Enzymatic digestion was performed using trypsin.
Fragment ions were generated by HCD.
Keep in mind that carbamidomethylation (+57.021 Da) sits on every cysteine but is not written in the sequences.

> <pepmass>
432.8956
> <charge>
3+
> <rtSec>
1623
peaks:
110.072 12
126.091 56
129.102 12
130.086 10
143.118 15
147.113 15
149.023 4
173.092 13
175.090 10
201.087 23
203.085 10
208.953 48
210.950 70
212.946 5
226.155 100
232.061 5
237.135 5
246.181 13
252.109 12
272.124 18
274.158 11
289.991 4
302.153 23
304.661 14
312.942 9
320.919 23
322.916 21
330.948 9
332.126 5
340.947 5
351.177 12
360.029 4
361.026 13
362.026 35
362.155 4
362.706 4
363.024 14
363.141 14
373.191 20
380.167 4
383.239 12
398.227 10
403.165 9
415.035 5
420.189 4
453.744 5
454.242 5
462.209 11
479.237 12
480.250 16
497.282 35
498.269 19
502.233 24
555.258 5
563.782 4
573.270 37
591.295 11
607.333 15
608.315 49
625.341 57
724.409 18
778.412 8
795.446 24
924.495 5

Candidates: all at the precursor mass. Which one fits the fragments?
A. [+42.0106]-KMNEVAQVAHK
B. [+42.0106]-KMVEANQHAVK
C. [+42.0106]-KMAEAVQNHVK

The answer is [+42.0106]-KMAEAVQNHVK, option C. Matched b and y ion counts: 4 for A, 5 for B and 16 for C.

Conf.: 0.99
Explained peaks: 110.072 immonium H | 129.102 y1-H2O | 130.086 y1-NH3 | 143.118 a1 | 147.113 y1 | 173.092 internal AE-CO | 175.090 internal MA-CO | 201.087 internal AE | 203.085 internal MA | 237.135 internal HV | 246.181 y2 | 252.109 internal NH | 272.124 internal AEA | 274.158 a2 | 302.153 b2 | 304.661 y5-NH3++ | 332.126 internal MAE | 351.177 internal NHV | 362.706 y6++ | 373.191 b3 | 380.167 internal QNH | 383.239 y3 | 398.227 y7++ | 403.165 internal MAEA | 453.744 y8-H2O++ | 454.242 y8-H2O++ isotope | 479.237 internal VQNH | 480.250 y4-NH3 | 497.282 y4 | 498.269 y9++ | 502.233 b4 | 555.258 b5-H2O | 563.782 y10++ | 573.270 b5 | 608.315 y5-NH3 | 625.341 y5 | 724.409 y6 | 778.412 y7-NH3 | 795.446 y7 | 924.495 y8